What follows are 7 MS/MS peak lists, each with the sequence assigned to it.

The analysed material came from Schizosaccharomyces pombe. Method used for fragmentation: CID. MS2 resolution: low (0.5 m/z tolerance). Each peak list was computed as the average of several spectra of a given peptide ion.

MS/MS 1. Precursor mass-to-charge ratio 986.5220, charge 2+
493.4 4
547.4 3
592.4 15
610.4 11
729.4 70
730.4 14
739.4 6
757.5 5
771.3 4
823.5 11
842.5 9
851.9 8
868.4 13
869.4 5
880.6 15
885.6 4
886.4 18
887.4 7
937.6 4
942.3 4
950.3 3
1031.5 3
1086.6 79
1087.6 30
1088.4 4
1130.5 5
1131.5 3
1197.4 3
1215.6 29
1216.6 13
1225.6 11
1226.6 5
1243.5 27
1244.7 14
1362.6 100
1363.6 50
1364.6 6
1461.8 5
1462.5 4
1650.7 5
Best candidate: VIGGPSVFEPFLPFYFR (prob. 99%)
Source protein: Leucine aminopeptidase 2 (lap2, O94544) | Organism: Schizosaccharomyces pombe | Stretches of unproven order: V1-I2, P5-S6, P10-F11, P13-R17
Peak annotations:
729.4  y5
842.5  y6
1086.6  y8
1215.6  y9
1362.6  y10
1461.8  y11
823.5  y13++
851.9  y14++
880.6  y15++
610.4  b7
757.5  b8
886.4  b9
1130.5  b11
1243.5  b12
493.4  b6-H2O
592.4  b7-H2O
739.4  b8-H2O
868.4  b9-H2O
1225.6  b12-H2O
730.4  y5 iso1
869.4  b9-H2O iso1
887.4  b9 iso1
1087.6  y8 iso1
1131.5  b11 iso1
1216.6  y9 iso1
1226.6  b12-H2O iso1
1244.7  b12 iso1
1363.6  y10 iso1

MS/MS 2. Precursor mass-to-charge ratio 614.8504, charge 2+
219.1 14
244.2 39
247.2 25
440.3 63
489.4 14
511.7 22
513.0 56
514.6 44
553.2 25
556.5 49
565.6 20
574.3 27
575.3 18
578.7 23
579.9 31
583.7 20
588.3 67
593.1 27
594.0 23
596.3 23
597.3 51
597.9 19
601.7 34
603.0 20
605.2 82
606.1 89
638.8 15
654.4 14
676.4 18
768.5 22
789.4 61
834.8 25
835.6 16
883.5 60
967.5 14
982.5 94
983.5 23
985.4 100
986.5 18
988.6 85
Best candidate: VFVDSQLPVPK (prob. 99%)
Source protein: Probable UTP--glucose-1-phosphate uridylyltransferase (SPCC794.10, O59819) | Organism: Schizosaccharomyces pombe | Stretches of unproven order: S5-Q6, P8-V9, P10-K11
Peak annotations:
244.2  y2
440.3  y4
768.5  y7
883.5  y8
982.5  y9
565.6  y10++
247.2  b2
676.4  b6
789.4  b7
985.4  b9
967.5  b9-H2O
219.1  a2
606.1  precursor-H2O++
983.5  y9 iso1
986.5  b9 iso1

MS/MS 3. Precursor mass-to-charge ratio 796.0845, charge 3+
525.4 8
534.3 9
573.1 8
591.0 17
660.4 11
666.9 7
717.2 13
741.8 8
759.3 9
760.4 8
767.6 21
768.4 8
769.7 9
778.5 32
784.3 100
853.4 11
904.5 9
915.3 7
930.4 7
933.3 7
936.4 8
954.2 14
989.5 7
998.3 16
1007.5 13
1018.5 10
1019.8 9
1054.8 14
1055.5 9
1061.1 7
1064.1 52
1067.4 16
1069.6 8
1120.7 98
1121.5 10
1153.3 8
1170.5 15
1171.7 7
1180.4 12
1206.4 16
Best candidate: TFESQFLTLLSTNDESSLILK (prob. 90%)
Source protein: Nucleoporin nup186 (nup186, P78847) | Organism: Schizosaccharomyces pombe | Stretches of unproven order: T1-F2, E3-L7, S11-T12, D14-S16, S17-L18
Peak annotations:
573.1  y5
904.5  y8
1018.5  y9
1206.4  y11
717.2  y13++
767.6  y14++
1069.6  y19++
853.4  b7
954.2  b8
1067.4  b9
1180.4  b10
591.0  b10++
741.8  b13++
1007.5  b18++
1064.1  b19++
1120.7  b20++
936.4  b8-H2O
660.4  y6 or y12++

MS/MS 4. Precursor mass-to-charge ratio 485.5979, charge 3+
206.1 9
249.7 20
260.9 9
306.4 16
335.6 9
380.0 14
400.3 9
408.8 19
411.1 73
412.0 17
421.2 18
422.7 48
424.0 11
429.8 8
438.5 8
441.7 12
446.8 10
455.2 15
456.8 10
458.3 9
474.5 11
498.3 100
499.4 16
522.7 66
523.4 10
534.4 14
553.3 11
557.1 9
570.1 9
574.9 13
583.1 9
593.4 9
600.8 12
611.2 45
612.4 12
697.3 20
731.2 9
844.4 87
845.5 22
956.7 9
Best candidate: VHALIYFISPTGH (prob. 99%)
Source protein: Septin homolog spn3 (spn3, P48008) | Organism: Schizosaccharomyces pombe | Stretches of unproven order: V1-L4, P10-H13
Peak annotations:
411.1  y4
206.1  y4++
498.3  y5
249.7  y5++
611.2  y6
306.4  y6++
421.2  b4
534.4  b5
697.3  b6
844.4  b7
422.7  b7++
522.7  b9++
600.8  y11-H2O++
412.0  y4 iso1
499.4  y5 iso1
845.5  b7 iso1

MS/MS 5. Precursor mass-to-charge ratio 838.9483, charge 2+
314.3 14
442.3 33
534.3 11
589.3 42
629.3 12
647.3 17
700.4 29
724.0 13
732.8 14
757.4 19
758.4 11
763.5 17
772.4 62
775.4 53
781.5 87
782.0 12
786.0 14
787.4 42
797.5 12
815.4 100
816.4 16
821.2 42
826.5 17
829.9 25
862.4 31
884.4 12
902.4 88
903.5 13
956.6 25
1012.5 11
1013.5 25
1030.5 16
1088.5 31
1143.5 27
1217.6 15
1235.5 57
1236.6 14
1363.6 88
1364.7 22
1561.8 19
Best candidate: VLSSFLQSPEFKPTP (prob. 99%)
Source protein: Sorting nexin-3 (snx3, O94291) | Organism: Schizosaccharomyces pombe | Stretches of unproven order: V1-L2, S3-F5, P9-E10, P13-T14
Peak annotations:
314.3  y3
442.3  y4
589.3  y5
815.4  y7
902.4  y8
1030.5  y9
1143.5  y10
732.8  y13++
534.3  b5
647.3  b6
775.4  b7
862.4  b8
1088.5  b10
1235.5  b11
1363.6  b12
1561.8  b14
781.5  b14++
700.4  y6-H2O
884.4  y8-H2O
1012.5  y9-H2O
1013.5  y9-NH3
724.0  y13-H2O++
629.3  b6-H2O
757.4  b7-H2O
1217.6  b11-H2O
829.9  precursor-H2O++
816.4  y7 iso1
903.5  y8 iso1
1236.6  b11 iso1
1364.7  b12 iso1

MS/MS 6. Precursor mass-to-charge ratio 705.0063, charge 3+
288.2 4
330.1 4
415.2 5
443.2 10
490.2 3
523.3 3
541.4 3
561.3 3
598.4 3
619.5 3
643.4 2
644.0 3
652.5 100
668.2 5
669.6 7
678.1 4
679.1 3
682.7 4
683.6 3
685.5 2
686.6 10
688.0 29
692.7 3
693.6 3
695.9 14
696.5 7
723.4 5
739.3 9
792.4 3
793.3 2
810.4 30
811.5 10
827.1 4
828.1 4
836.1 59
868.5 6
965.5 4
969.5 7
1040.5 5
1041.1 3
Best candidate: VDDIPQAAPAESNVSESDLR (prob. 90%)
Source protein: Eukaryotic translation initiation factor 5B (SPAC56F8.03, Q10251) | Organism: Schizosaccharomyces pombe | Stretches of unproven order: V1-D3, P5-Q6, P9-E16, S17-D18, L19-R20
Peak annotations:
288.2  y2
490.2  y4
652.5  y12++
688.0  y13++
723.4  y14++
836.1  y16++
330.1  b3
443.2  b4
668.2  b6
739.3  b7
810.4  b8
792.4  b8-H2O
415.2  a4
811.5  b8 iso1

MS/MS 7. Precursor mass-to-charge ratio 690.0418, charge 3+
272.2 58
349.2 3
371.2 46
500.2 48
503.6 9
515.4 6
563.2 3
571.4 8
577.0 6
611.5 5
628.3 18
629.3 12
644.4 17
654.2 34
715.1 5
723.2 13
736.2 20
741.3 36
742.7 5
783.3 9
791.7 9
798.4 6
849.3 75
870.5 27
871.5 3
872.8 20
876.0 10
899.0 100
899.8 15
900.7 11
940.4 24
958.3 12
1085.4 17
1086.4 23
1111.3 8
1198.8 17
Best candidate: TVLQAMAEIGALELQEVPR (prob. 99%)
Source protein: DNA-directed RNA polymerase III subunit rpc3 (rpc82, Q9C106) | Organism: Schizosaccharomyces pombe | Stretches of unproven order: T1-M6, E8-A11, P18-R19
Peak annotations:
272.2  y2
371.2  y3
500.2  y4
628.3  y5
741.3  y6
870.5  y7
644.4  b6
715.1  b7
1085.4  b11
1198.8  b12
849.3  b16++
899.0  b17++
940.4  b9-NH3
871.5  y7 iso1